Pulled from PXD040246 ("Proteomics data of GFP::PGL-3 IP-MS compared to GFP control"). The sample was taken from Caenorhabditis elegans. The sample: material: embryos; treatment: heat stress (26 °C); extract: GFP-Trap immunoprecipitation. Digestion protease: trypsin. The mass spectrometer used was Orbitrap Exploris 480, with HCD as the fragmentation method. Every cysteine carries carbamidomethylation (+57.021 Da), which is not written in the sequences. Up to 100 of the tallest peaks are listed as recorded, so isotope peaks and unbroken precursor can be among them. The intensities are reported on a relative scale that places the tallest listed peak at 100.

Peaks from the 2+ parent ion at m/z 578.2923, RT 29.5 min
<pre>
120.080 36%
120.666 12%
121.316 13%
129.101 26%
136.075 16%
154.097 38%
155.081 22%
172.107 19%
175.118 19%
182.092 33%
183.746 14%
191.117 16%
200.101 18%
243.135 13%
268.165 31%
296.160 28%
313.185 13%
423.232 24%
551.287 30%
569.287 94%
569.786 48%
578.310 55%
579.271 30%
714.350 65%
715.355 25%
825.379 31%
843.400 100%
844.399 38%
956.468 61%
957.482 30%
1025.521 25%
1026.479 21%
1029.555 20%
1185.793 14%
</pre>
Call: QAIEYQTFR
Estimated confidence: 99%
Modifications: none
Formula: C52H78N14O16
Calculated mass: 1154.5720 Da
Explained intensity: 65%
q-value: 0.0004
Source protein: THO complex subunit 2 (thoc-2, Q18033)
Observed mass: 1154.570 Da
Order taken from the database: Q1-A2, T7-F8
Fragment matches:
mz,ion
120.080,imm. F
136.075,imm. Y
172.107,a2
175.118,y1
182.092,b2-H2O
200.101,b2
296.160,b3-NH3
313.185,b3
423.232,y3
551.287,y4
569.287,precursor-H2O^2+
569.786,precursor-H2O^2+ iso1
714.350,y5
715.355,y5 iso1
825.379,y6-H2O
843.400,y6
844.399,y6 iso1
956.468,y7